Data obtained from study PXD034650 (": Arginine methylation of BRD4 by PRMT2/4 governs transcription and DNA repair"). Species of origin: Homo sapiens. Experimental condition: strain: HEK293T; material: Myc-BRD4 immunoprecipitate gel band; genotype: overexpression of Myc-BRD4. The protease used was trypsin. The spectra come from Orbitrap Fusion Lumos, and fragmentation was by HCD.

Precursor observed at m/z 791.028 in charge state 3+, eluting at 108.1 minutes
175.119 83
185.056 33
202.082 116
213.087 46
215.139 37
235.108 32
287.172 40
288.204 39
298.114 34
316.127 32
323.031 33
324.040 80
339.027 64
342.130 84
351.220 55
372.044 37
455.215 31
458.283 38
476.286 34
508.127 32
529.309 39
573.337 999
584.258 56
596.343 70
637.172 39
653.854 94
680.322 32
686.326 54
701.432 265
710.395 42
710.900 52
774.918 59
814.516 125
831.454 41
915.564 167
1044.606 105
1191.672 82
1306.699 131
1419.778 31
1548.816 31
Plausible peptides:
1) NSNPDEIEIDFETLKPSTLR + an iron(III) ion in place of three protons (+52.911 Da) (site open), high
Protein: Bromodomain-containing protein 4 (BRD4, O60885)
Position in protein: 646-665
Organism: Homo sapiens
Measured neutral mass: 2370.062 Da
Peaks accounted for: {"y1": 175.119, "b2-NH3": 185.056, "b2": 202.082, "internal TL": 215.139, "y5++": 287.172, "y2": 288.204, "b3-H2O": 298.114, "b3": 316.127, "y6++": 351.220, "y8++": 458.283, "y4": 476.286, "internal PD(fe)EI": 508.127, "y5": 573.337, "y10++": 596.343, "internal PD(fe)EIE": 637.172, "y11++": 653.854, "y6": 701.432, "y12++": 710.395, "y12++ iso1": 710.900, "y13++": 774.918, "y7": 814.516, "y14++": 831.454, "y8": 915.564, "y9": 1044.606, "y10": 1191.672, "y11": 1306.699, "y12": 1419.778, "y13": 1548.816}